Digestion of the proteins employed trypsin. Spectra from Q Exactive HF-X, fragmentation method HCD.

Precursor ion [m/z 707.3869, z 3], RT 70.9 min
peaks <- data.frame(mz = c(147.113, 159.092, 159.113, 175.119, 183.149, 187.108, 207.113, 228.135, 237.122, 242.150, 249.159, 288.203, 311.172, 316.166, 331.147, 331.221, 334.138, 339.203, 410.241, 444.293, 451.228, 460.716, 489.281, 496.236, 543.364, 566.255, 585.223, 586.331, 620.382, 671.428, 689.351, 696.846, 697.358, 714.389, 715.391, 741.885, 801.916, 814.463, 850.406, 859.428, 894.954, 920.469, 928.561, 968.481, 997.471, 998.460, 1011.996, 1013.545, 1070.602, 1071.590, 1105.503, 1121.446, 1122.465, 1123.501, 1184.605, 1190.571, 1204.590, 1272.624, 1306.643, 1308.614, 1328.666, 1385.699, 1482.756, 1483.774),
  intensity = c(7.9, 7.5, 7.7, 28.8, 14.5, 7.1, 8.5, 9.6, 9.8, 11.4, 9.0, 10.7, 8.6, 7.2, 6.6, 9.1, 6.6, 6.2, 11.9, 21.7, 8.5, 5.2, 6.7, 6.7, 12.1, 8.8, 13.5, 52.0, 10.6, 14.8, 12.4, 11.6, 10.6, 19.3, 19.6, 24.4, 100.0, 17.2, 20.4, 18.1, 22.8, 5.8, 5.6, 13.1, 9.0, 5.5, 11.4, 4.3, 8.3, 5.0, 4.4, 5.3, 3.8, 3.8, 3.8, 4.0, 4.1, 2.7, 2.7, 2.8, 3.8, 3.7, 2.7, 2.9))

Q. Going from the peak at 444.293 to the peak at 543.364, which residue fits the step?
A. A gap of 99.071 fits valine (V), residue mass 99.068.

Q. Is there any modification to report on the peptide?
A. No, none to report.

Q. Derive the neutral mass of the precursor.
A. (m/z − 1.00728) × 3 = 2119.139 Da.

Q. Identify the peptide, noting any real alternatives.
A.
1. QLSVPIPGGSNGDVQQVGVIR	confident, 99%

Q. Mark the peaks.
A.
175.119,y1
242.150,b2
288.203,y2
311.172,b3-H2O
410.241,b4-H2O
444.293,y4
543.364,y5
620.382,b6-H2O
671.428,y6
741.885,y15(2+)
1070.602,y10
1204.590,b13-H2O
1328.666,y13
1385.699,y14
1482.756,y15
Likely interfering peptide: HSMLGTYSDEFGNLDFER (3+, m/z 706.65): y3 451.228, y4 566.255, y7 850.406, y8 997.471